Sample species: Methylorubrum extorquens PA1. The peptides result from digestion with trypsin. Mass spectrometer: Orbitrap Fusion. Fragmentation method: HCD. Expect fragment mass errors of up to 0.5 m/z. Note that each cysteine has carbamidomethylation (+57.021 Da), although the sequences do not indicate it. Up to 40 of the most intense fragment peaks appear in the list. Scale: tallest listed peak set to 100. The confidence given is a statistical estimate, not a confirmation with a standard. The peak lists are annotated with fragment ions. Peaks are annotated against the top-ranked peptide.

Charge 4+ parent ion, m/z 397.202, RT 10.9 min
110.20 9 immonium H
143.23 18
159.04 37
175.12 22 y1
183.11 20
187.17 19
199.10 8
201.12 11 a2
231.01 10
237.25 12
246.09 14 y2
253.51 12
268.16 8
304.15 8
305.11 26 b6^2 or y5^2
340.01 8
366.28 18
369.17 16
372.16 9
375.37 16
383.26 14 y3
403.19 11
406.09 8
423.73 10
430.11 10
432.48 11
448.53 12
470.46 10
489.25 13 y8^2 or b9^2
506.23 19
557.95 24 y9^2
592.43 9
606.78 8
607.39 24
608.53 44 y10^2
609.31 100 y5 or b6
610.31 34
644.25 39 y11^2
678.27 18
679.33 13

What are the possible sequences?
* LDAATHRPDPEHAR - 99%